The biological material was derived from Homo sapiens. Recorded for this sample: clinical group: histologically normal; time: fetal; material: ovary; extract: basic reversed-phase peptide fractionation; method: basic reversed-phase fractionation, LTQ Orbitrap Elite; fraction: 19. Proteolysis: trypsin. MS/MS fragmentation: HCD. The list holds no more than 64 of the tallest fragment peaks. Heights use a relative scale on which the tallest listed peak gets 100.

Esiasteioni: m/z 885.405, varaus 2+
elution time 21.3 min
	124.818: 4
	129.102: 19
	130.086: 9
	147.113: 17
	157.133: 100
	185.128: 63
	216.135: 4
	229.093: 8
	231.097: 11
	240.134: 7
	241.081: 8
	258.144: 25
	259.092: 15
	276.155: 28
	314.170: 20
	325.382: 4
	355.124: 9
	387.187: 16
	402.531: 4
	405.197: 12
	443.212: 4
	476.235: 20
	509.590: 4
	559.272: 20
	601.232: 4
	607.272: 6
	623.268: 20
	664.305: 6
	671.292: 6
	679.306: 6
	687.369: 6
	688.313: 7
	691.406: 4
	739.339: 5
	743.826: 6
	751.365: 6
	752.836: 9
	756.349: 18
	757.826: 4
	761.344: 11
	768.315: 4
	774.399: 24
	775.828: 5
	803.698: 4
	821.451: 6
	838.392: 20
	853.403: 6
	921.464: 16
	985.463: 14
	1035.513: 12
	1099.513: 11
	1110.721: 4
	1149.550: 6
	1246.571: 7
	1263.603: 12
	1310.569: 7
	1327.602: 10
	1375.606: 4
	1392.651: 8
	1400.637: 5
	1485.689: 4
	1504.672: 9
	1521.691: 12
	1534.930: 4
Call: AIEENNNFSKM[+15.9949]AEEK - 65%; or ALEENNNFSKM[+15.9949]AEEK - 35%
Fragment annotation (best match): 129.10 [y1-H2O], 130.09 [y1-NH3], 147.11 [y1], 157.13 [a2], 185.13 [b2], 216.14 [int. SK], 229.09 [int. NN], 231.10 [int. EE-CO], 241.08 [int. EE-H2O], 258.14 [y2-H2O], 259.09 [int. EE], 276.16 [y2], 314.17 [b3], 387.19 [y3-H2O], 405.20 [y3], 443.21 [b4], 476.24 [y4], 559.27 [y5-CH4SO], 607.27 [y10 2+], 623.27 [y5], 664.31 [y11 2+], 671.29 [b6], 687.37 [y6-CH4SO], 751.37 [y6], 768.32 [b7-NH3], 774.40 [y7-CH4SO], 838.39 [y7], 853.40 [precursor-CH4SO 2+], 921.46 [y8-CH4SO], 985.46 [y8], 1035.51 [y9-CH4SO], 1099.51 [y9], 1149.55 [y10-CH4SO], 1263.60 [y11-CH4SO], 1310.57 [y11-NH3], 1327.60 [y11]